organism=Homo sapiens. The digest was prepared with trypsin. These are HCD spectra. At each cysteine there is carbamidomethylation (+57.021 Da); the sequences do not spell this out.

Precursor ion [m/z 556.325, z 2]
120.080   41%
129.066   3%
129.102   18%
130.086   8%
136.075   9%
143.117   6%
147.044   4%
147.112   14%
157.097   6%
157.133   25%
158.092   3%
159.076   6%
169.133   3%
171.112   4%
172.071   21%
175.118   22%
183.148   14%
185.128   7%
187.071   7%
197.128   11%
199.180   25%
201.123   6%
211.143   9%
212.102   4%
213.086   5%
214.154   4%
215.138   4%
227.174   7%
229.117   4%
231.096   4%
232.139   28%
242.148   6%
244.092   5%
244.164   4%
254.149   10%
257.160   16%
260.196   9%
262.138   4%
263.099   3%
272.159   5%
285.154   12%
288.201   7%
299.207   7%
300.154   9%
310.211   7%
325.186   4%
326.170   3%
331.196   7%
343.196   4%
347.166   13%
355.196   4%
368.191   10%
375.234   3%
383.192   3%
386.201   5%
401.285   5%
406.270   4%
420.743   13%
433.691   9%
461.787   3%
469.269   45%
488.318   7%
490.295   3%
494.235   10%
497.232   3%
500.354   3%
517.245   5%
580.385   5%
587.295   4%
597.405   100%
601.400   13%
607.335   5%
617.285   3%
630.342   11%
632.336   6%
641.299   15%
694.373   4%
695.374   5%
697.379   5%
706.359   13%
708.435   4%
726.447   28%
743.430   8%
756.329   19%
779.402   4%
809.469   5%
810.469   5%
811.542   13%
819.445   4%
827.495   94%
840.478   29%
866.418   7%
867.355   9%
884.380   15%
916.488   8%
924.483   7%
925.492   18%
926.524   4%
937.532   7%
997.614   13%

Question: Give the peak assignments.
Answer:
175.118,y1+
288.201,y2+
401.285,y3+
500.354,y4+
597.405,y5+
299.207,y5++
726.447,y6+
827.495,y7+
172.071,b2+
285.154,b3+
386.201,b4+
937.532,b9+
158.092,y1-NH3+
708.435,y6-H2O+
810.469,y7-NH3+
461.787,y8-H2O++
490.295,y9-H2O++
368.191,b4-H2O+
497.232,b5-H2O+
257.160,a3+
254.149,internal-GLT-H2O
272.159,internal-GLT
310.211,internal-PVL
326.170,internal-EPV

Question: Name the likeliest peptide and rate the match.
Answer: (+43.01)-AGLTEPVLIR
Confidence in the match: 99%
Runners-up: -